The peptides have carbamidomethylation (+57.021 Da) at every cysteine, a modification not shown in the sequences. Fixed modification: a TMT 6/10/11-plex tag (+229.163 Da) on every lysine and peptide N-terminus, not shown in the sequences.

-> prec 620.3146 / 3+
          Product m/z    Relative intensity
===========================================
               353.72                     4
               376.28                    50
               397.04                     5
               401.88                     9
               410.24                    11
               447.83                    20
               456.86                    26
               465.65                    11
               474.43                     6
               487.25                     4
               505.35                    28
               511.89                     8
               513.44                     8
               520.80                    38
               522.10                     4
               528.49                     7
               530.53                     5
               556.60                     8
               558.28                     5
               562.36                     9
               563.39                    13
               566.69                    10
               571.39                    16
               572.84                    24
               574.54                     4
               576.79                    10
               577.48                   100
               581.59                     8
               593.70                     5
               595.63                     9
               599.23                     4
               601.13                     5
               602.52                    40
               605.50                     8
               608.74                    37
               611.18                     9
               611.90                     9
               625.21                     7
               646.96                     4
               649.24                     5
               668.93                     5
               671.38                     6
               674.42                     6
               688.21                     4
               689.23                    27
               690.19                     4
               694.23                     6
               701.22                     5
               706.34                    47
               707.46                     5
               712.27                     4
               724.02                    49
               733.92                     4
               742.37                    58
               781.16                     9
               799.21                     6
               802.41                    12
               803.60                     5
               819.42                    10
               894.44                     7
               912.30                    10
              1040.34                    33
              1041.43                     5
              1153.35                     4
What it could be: {"S[Phospho]PMSSLQISNEK": "probable, 95%"}
Modifications: phosphorylation on S1 | Chemical formula: C70[13C]8H134N17[15N]2O28PS | Monoisotopic mass: 1857.9313 Da | Precursor mass error: -5.0 ppm | Matched intensity: 63% | Taxon: Homo sapiens
Marked peaks: y1 at 376.28, y2 at 505.35, y4 at 706.34, y4++ at 353.72, y5 at 819.42, y5++ at 410.24, y6++ at 474.43, y8++ at 574.54, b1 at 397.04, b3 at 625.21, b4 at 712.27, b5 at 799.21, b6 at 912.30, b6++ at 456.86, b7 at 1040.34, b7++ at 520.80, b8++ at 577.48, b11++ at 742.37, y2-H2O at 487.25, y4-NH3 at 689.23, y5-NH3 at 802.41, b4-H2O at 694.23, b5-H3PO4 at 701.22, b5-H2O at 781.16, b6-H2O at 894.44, b6-H2O++ at 447.83, b7-H2O++ at 511.89, b8-H3PO4++ at 528.49, b9-H2O++ at 611.90, y4-NH3 isotope at 690.19, y4 isotope at 707.46, y5-NH3 isotope at 803.60, b7 isotope at 1041.43

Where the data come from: Sample: Homo sapiens. Sample details: strain: HEK293T; material: cells; extract: phosphopeptide enrichment (Fe-NTA); fraction: 6. The peptides come from proteins digested with trypsin. Run on Orbitrap Fusion Lumos, fragmented with CID. Expect fragment mass errors of up to 0.5 m/z.